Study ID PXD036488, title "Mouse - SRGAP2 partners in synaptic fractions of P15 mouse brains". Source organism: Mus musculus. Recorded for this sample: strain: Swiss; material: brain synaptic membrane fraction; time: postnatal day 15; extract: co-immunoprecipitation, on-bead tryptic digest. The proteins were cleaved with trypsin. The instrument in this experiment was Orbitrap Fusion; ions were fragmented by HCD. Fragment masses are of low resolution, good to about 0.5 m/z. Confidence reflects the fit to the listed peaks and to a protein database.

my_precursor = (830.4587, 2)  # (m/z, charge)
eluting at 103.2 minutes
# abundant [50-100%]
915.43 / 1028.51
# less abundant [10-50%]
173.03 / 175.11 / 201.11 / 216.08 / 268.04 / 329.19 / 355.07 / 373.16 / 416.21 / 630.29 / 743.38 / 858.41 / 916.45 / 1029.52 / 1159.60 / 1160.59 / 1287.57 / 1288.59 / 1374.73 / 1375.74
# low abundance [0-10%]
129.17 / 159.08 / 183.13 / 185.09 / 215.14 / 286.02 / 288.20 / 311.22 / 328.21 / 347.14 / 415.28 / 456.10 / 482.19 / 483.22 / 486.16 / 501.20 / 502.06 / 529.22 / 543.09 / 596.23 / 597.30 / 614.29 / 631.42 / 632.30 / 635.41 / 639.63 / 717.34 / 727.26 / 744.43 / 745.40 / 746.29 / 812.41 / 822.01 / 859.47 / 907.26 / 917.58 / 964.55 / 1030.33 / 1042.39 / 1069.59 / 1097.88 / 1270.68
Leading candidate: ATLSQMLGDLTLQLR - 0.99
PTMs: none
Molecular formula: C71H126N20O23S
Theoretical neutral mass: 1658.9025 Da
Precursor error: +0.2 ppm
Share of listed intensity explained: 73%
Cleavages seen: 13 of 14
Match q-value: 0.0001
From protein: Brefeldin A-inhibited guanine nucleotide-exchange protein 3 (Arfgef3, Q3UGY8)
Protein positions: 161-175
Organism: Mus musculus
Assignments:
b2: 173.03
y1: 175.11
b3-H2O: 268.04
b3: 286.02
y2: 288.20
b4-H2O: 355.07
b4: 373.16
y3: 416.21
b5-H2O: 483.22
b5: 501.20
y4: 529.22
b6-H2O: 614.29
y5: 630.29
y11-H2O++: 635.41
a7: 717.34
b7-H2O: 727.26
y6: 743.38
y7: 858.41
y7 M+1: 859.47
y8: 915.43
y8 M+1: 916.45
y9: 1028.51
y9 M+1: 1029.52
y10: 1159.60
y10 M+1: 1160.59
y11-NH3: 1270.68
y11: 1287.57
y11 M+1: 1288.59
y12: 1374.73
y12 M+1: 1375.74